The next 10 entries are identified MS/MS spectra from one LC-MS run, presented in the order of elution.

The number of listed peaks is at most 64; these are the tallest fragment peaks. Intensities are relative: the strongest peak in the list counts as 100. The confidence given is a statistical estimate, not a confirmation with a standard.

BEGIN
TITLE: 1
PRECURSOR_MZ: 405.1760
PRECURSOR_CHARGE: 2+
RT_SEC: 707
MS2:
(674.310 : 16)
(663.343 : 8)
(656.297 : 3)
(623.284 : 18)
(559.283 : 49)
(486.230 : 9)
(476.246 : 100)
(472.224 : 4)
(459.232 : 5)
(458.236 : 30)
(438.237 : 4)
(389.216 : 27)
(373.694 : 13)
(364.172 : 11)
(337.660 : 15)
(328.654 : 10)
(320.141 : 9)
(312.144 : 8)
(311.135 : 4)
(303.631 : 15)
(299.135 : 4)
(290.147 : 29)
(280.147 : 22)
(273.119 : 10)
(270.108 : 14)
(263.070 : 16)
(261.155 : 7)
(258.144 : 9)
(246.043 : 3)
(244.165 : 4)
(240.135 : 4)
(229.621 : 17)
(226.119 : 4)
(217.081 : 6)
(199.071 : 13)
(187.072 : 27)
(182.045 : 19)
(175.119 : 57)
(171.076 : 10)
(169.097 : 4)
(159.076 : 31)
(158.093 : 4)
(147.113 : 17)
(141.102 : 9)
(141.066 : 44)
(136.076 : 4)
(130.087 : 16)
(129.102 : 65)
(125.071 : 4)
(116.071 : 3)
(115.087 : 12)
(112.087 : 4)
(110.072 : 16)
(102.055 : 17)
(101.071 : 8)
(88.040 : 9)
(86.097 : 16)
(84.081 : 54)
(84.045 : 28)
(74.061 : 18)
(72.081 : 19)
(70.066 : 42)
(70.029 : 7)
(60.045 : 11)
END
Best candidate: ADM[Oxidation]SVDR
Certainty: 0.99
Calculated monoisotopic mass: 808.3385 Da; Bonds covered: 5 of 6; Residues whose order the peaks leave open: A1-D2
Peak assignments: 60.045 S immonium, 72.081 V immonium, 88.040 D immonium, 112.087 R-NH3 immonium, 158.093 y1-NH3, 159.076 a2, 175.119 y1, 187.072 b2, 229.621 y4-H2O++, 270.108 b3-CH4SO, 273.119 y2-NH3, 280.147 y5-CH4SO++, 290.147 y2, 303.631 y5-NH3++, 312.144 y5++, 389.216 y3, 458.236 y4-H2O, 476.246 y4, 559.283 y5-CH4SO, 623.284 y5, 674.310 y6-CH4SO

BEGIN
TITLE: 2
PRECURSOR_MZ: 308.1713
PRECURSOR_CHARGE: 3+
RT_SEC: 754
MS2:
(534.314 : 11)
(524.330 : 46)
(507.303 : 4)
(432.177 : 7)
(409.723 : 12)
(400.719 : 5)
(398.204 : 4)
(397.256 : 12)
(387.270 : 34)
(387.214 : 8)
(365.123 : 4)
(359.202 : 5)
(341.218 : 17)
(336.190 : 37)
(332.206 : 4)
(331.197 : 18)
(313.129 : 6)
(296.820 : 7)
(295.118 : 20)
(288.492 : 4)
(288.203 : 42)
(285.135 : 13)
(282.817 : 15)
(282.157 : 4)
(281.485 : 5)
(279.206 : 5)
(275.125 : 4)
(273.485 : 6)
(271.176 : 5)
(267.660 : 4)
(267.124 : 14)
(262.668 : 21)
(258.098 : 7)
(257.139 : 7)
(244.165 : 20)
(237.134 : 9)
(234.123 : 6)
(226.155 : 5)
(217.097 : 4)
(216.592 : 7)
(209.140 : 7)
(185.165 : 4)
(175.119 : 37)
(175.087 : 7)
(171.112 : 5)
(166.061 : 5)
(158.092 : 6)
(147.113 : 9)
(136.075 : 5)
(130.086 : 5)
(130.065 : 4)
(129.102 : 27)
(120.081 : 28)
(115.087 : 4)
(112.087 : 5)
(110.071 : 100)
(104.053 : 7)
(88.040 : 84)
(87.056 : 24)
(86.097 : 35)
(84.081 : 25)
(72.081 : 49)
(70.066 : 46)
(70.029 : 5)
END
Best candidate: NFHHVLR
Certainty: 0.99
Calculated monoisotopic mass: 921.4933 Da; Bonds covered: 5 of 6; Residues whose order the peaks leave open: N1-F2
Peak assignments: 72.081 V immonium, 86.097 L/I immonium, 87.056 a1, 110.071 H immonium, 112.087 R-NH3 immonium, 120.081 F immonium, 158.092 y1-NH3, 175.119 y1, 209.140 int. HV-CO, 234.123 a2, 237.134 int. HV, 257.139 int. FH-CO, 262.668 y4++, 271.176 y2-NH3, 275.125 int. HH, 285.135 int. FH, 288.203 y2, 331.197 y5++, 387.270 y3, 507.303 y4-NH3, 524.330 y4

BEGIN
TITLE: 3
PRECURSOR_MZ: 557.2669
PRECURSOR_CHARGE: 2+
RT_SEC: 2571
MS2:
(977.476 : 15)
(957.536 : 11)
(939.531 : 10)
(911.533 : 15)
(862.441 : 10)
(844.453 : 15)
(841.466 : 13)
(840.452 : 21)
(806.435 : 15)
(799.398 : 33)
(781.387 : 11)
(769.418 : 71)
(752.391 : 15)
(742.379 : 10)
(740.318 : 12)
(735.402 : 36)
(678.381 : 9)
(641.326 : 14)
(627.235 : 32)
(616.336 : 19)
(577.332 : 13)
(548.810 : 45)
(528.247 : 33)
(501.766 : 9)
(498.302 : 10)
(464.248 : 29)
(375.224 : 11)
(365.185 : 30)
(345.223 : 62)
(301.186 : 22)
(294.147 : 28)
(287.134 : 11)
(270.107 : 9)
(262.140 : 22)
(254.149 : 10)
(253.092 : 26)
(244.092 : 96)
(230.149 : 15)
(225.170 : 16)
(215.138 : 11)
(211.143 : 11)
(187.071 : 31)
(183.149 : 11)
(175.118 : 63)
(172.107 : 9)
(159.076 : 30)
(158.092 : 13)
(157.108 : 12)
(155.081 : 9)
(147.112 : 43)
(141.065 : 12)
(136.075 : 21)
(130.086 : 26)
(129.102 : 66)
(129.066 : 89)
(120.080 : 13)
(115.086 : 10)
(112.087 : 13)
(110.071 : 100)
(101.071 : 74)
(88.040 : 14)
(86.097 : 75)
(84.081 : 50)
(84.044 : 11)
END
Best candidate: GADAGTLYAM[Oxidation]K
Certainty: 0.99
Calculated monoisotopic mass: 1112.5172 Da; Bonds covered: 9 of 10; Protein: non-specific serine/threonine protein kinase (MEDL_26216, A0A8S3RZG8); Protein positions: 81-91; Residues whose order the peaks leave open: G1-A2
Peak assignments: 84.081 K-NH3 immonium, 86.097 L/I immonium, 88.040 D immonium, 101.071 a2, 129.066 b2, 129.102 y1-H2O, 130.086 y1-NH3, 136.075 Y immonium, 147.112 y1, 230.149 y2-CH4SO, 244.092 b3, 294.147 y2, 301.186 y3-CH4SO, 365.185 y3, 464.248 y4-CH4SO, 528.247 y4, 577.332 y5-CH4SO, 641.326 y5, 678.381 y6-CH4SO, 735.402 y7-CH4SO, 742.379 y6, 781.387 y7-H2O, 799.398 y7, 806.435 y8-CH4SO
Another precursor seems to contribute: RLVEGVDAVR (2+, m/z 557.32): 175.118 y1, 345.223 y3, 498.302 b4, 616.336 y6, 769.418 b7, 840.452 b8, 844.453 y8, 957.536 y9

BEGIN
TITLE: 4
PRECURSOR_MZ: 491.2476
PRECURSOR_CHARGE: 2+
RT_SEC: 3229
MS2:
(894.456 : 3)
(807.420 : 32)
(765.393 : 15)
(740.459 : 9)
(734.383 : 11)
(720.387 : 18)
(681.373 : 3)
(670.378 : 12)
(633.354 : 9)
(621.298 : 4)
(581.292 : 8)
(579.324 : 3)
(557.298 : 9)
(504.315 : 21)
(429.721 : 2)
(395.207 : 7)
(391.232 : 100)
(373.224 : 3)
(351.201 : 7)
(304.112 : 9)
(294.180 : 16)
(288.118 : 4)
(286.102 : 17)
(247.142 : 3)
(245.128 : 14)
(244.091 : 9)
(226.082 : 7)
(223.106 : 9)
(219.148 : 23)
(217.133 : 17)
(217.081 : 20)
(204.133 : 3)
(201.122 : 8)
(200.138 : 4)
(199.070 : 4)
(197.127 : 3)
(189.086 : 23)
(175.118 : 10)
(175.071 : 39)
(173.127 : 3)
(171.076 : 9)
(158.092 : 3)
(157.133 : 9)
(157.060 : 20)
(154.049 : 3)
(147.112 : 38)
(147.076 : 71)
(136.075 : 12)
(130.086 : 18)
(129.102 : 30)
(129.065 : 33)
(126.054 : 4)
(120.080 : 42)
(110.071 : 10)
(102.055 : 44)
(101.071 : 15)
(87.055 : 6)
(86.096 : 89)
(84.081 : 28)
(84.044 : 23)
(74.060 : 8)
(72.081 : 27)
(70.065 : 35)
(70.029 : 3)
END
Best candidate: SEAITEFGK
Certainty: 0.99
Calculated monoisotopic mass: 980.4815 Da; Bonds covered: 7 of 8; Protein: PARP (MEDL_31155, A0A8S3S6V7); Protein positions: 2124-2132; Residues whose order the peaks leave open: T5-E6
Peak assignments: 74.060 T immonium, 84.044 E-H2O immonium, 84.081 K-NH3 immonium, 86.096 L/I immonium, 102.055 E immonium, 120.080 F immonium, 129.102 y1-H2O, 130.086 y1-NH3, 147.112 y1, 189.086 a2, 199.070 b2-H2O, 204.133 y2, 217.081 b2, 288.118 b3, 351.201 y3, 581.292 y5, 894.456 y8

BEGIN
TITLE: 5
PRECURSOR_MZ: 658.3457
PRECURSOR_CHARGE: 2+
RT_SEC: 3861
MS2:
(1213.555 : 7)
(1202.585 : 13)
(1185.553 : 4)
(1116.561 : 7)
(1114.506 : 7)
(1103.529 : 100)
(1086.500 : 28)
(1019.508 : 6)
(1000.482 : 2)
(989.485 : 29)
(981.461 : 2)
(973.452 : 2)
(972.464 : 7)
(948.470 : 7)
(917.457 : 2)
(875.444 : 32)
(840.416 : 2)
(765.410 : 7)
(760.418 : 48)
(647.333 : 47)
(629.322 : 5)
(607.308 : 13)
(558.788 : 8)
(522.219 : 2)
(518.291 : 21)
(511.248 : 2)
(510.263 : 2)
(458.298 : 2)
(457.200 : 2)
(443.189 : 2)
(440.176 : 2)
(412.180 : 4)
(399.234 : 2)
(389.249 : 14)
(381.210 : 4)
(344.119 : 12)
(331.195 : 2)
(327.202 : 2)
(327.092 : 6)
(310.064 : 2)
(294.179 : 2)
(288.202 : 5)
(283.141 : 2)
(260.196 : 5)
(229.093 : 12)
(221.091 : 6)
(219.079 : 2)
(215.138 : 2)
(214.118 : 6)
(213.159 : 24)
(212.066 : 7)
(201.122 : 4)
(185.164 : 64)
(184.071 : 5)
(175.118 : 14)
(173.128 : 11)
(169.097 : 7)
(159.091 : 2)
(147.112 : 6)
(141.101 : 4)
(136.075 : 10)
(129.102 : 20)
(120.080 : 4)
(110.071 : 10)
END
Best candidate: IVNNDIEETIR
Certainty: 0.99
Calculated monoisotopic mass: 1314.6779 Da; Bonds covered: 10 of 10; Protein: CASK (MEDL_45082, A0A8S3TFD3); Protein positions: 874-884; Residues whose order the peaks leave open: none
Peak assignments: 175.118 y1, 185.164 a2, 213.159 b2, 214.118 int. VN, 215.138 int. TI, 229.093 int. NN, 288.202 y2, 327.202 b3, 344.119 int. NND, 389.249 y3, 443.189 int. VNND, 457.200 int. NNDI, 518.291 y4, 629.322 y5-H2O, 647.333 y5, 760.418 y6, 875.444 y7, 972.464 y8-NH3, 989.485 y8, 1086.500 y9-NH3, 1103.529 y9, 1202.585 y10

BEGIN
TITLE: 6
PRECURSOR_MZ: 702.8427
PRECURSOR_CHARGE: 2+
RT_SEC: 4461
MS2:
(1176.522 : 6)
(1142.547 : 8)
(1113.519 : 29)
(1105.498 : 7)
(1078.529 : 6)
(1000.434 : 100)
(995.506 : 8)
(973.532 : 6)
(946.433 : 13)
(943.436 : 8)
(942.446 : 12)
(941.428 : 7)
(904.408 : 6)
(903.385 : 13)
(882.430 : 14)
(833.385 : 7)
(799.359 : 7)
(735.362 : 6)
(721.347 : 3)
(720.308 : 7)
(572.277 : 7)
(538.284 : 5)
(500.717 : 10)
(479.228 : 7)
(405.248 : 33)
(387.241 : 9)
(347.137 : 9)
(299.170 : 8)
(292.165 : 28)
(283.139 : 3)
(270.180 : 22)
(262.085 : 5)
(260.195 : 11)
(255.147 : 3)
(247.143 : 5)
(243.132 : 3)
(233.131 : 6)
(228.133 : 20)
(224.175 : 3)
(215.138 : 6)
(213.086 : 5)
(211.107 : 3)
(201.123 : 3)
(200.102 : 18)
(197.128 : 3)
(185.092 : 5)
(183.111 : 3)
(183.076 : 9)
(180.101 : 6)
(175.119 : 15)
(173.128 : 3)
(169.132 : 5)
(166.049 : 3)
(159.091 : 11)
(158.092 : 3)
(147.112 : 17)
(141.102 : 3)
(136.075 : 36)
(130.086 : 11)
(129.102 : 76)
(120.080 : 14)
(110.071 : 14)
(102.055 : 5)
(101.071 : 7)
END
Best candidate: YKLPSDEYFSR
Certainty: 0.99
Calculated monoisotopic mass: 1403.6721 Da; Bonds covered: 5 of 10; Residues whose order the peaks leave open: Y1-K2, S5-E7, Y8-S10
Peak assignments: 102.055 E immonium, 120.080 F immonium, 136.075 Y immonium, 158.092 y1-NH3, 175.119 y1, 292.165 b2, 387.241 b3-H2O, 405.248 b3, 500.717 y8++, 572.277 y4, 903.385 y7, 1000.434 y8, 1113.519 y9
Another precursor seems to contribute: AQM[Oxidation]IFNM[Oxidation]YDIK (2+, m/z 703.33): 147.112 y1, 200.102 b2, 260.195 y2, 347.137 b3, 538.284 y4, 799.359 y6, 946.433 y7

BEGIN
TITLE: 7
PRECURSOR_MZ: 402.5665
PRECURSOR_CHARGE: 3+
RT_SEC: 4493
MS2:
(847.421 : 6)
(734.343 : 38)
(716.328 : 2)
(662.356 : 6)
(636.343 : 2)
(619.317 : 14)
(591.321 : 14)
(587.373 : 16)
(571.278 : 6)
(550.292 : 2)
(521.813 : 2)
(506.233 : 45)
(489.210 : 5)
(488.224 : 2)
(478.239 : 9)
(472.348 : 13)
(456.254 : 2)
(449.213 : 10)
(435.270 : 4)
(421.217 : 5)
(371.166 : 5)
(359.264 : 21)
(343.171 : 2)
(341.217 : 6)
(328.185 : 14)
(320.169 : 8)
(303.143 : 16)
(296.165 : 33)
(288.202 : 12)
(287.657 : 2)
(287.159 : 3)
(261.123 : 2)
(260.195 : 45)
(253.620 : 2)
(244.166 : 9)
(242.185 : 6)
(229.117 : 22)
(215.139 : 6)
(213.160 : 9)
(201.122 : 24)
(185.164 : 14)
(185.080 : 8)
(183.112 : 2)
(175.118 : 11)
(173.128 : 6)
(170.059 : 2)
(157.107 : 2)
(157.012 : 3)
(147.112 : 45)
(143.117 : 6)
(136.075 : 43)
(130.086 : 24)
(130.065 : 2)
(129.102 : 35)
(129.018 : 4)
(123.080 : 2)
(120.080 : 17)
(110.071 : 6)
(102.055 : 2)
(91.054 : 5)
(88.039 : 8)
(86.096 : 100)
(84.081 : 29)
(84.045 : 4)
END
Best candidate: YREGLDLVLK
Certainty: 0.99
Calculated monoisotopic mass: 1204.6816 Da; Bonds covered: 9 of 9; Residues whose order the peaks leave open: none
Peak assignments: 84.045 E-H2O immonium, 84.081 K-NH3 immonium, 86.096 L/I immonium, 88.039 D immonium, 102.055 E immonium, 129.102 y1-H2O, 130.086 y1-NH3, 136.075 Y immonium, 147.112 y1, 185.164 int. LV-CO, 201.122 int. LD-CO, 213.160 int. LV, 229.117 int. LD, 242.185 y2-H2O, 253.620 b4++, 260.195 y2, 303.143 b2-NH3, 320.169 b2, 328.185 int. DLV, 343.171 int. REG, 359.264 y3, 421.217 a3, 449.213 b3, 456.254 int. REGL, 472.348 y4, 478.239 a4, 488.224 b4-H2O, 489.210 b4-NH3, 506.233 b4, 521.813 y9++, 587.373 y5, 591.321 a5, 619.317 b5, 716.328 b6-H2O, 734.343 b6, 847.421 b7

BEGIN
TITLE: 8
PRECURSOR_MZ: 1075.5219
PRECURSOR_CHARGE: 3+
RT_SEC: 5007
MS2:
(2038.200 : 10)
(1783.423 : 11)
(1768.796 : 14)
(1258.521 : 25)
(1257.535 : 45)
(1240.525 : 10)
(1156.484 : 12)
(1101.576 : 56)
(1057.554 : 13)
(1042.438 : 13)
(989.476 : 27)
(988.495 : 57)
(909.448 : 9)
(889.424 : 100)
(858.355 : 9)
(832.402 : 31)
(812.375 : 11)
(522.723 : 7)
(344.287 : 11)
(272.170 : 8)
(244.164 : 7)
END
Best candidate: QIRDSPDDDNTPSNNVQNIIVGPTDSSTPK
Certainty: 0.90
Calculated monoisotopic mass: 3223.5229 Da; Bonds covered: 10 of 29; Protein: RAB11A (MEDL_42609, A0A8S3TE39); Protein positions: 180-209; Residues whose order the peaks leave open: Q1-D7, P12-V16, Q17-I19, P23-T28, P29-K30
Peak assignments: 244.164 y2, 812.375 b7, 832.402 y8, 889.424 y9, 988.495 y10, 1042.438 b9, 1101.576 y11, 1156.484 b10, 1240.525 b11-NH3, 1257.535 b11, 1768.796 b16

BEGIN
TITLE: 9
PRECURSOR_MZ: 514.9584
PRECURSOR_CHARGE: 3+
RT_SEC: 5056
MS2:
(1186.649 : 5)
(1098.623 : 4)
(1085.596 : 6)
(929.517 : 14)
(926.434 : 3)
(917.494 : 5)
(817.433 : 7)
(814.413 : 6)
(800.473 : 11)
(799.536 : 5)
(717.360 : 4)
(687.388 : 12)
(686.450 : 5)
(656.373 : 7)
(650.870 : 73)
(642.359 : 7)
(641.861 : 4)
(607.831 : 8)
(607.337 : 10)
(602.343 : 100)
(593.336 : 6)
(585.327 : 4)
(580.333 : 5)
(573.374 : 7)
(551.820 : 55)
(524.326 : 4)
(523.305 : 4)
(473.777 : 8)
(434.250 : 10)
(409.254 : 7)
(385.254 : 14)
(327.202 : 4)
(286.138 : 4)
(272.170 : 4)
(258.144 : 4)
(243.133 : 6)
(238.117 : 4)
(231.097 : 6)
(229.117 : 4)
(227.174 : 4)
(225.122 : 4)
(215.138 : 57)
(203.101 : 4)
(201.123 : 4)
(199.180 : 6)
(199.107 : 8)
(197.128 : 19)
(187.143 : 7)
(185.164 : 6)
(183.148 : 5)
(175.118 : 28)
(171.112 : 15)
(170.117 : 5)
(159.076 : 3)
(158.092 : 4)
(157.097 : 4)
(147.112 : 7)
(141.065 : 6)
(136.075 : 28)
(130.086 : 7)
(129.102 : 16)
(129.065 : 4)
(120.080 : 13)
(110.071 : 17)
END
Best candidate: ELPTGVELYRPIR
Certainty: 0.99
Calculated monoisotopic mass: 1541.8566 Da; Bonds covered: 8 of 12; Protein: Constitutive coactivator of PPAR-gamma-like protein 1,Constitutive coactivator of PPAR-gamma-like protein 2 (MEDL_65602, A0A8S3VKE3); Protein positions: 501-513; Residues whose order the peaks leave open: E1-L2, L8-R10, P11-I12
Peak assignments: 129.102 int. GV-CO, 136.075 Y immonium, 141.065 int. TG-H2O, 157.097 int. GV, 158.092 y1-NH3, 159.076 int. TG, 171.112 int. PT-CO, 175.118 y1, 199.107 int. PT, 201.123 int. VE-CO, 215.138 a2, 225.122 b2-H2O, 229.117 int. VE, 243.133 b2, 258.144 int. TGV, 286.138 int. GVE, 385.254 y3, 409.254 y6++, 434.250 y11+++, 473.777 y7++, 523.305 y8++, 524.326 y4-NH3, 551.820 y9++, 593.336 y10-H2O++, 602.343 y10++, 641.861 y11-H2O++, 642.359 y11-NH3++, 650.870 y11++, 687.388 y5-NH3, 800.473 y6-NH3, 929.517 y7-NH3, 1085.596 y9-NH3, 1186.649 y10-NH3

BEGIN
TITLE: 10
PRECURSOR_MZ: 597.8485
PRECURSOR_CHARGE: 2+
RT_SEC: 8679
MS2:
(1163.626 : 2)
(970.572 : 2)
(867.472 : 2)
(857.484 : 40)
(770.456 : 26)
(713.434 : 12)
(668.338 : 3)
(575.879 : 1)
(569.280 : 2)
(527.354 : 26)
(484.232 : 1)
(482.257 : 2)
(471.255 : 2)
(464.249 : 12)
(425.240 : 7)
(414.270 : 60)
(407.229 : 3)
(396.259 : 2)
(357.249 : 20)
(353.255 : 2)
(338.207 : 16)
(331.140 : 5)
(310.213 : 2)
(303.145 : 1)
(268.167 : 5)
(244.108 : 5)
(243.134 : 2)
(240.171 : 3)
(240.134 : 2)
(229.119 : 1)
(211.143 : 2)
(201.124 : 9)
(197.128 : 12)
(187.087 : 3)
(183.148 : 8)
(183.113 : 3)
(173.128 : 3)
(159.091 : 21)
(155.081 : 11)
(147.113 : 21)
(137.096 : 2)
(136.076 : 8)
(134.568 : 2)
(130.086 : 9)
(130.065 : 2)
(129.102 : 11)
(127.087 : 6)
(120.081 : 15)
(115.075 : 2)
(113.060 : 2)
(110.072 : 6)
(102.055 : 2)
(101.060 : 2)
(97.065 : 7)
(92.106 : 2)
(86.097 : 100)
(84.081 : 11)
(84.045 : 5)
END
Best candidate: [Gln->pyro-Glu]-QLLSGWIGPIK
Certainty: 0.99
Calculated monoisotopic mass: 1193.6808 Da; Bonds covered: 8 of 10; Residues whose order the peaks leave open: Q1-L2, P9-I10
Peak assignments: 84.045 a1, 84.081 K-NH3 immonium, 86.097 L/I immonium, 127.087 int. GP-CO, 129.102 y1-H2O, 130.086 y1-NH3, 147.113 y1, 155.081 int. GP, 159.091 W immonium, 173.128 int. LS-CO, 183.113 int. LS-H2O, 183.148 int. PI-CO, 197.128 a2, 201.124 int. LS, 211.143 int. PI, 244.108 int. GW, 268.167 int. IGP, 310.213 a3, 331.140 int. SGW, 338.207 b3, 357.249 y3, 396.259 y4-H2O, 407.229 b4-H2O, 414.270 y4, 425.240 b4, 464.249 b5-H2O, 482.257 b5, 527.354 y5, 668.338 b6, 713.434 y6, 770.456 y7, 857.484 y8, 970.572 y9

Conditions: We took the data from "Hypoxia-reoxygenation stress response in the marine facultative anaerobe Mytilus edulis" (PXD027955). Sample: Mytilus edulis. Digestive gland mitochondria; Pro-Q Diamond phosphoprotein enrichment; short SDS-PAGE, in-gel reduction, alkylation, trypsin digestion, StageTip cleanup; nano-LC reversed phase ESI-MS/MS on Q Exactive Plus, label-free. The sample: material: digestive gland mitochondria; extract: phosphoprotein enrichment; treatment: normoxic control. Proteins were digested with trypsin.